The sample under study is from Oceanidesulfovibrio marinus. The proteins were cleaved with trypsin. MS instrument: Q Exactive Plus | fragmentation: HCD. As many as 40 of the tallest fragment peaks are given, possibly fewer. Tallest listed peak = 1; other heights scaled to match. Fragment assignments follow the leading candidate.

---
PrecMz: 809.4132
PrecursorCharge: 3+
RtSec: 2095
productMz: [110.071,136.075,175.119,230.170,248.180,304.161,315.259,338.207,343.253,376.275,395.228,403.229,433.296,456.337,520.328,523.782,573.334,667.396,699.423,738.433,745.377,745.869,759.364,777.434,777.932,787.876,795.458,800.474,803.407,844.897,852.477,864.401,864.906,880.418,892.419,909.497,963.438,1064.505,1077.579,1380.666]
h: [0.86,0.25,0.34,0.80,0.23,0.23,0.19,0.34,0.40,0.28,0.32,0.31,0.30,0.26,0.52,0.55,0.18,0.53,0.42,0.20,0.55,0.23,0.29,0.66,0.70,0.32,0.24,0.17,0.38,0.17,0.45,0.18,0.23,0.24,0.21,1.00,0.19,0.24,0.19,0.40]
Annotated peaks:
ion	m/z
imm. H	110.071
imm. Y	136.075
cleaved tag	230.170
a1	315.259
b1	343.253
y1	376.275
y2	433.296
b2	456.337
y3	520.328
y9 2+	523.782
y4	667.396
b4	699.423
y5	738.433
b12 2+	759.364
b13 2+	787.876
y6	795.458
b5	800.474
prec-H2O 3+	803.407
b15 2+	844.897
y7	852.477
y16 2+	864.401
y16 2+ isotope	864.906
b16 2+	880.418
y8	909.497
b8	1077.579
b11	1380.666
Best hit: [TMT6plex]-IIQDTYGGMGN[Deamidated]HGGGAFSGK[TMT6plex]
Match probability: 98%
Modified residues: a TMT 6/10/11-plex tag on the N-terminus, deamidation on N11 and a TMT 6/10/11-plex tag on K20; Calculated monoisotopic mass: 2425.2102 Da; Error: +3.1 ppm; Matched intensity: 68%; Order not fixed by the main ion series: Q3-D4, Y6-G8, M9-N11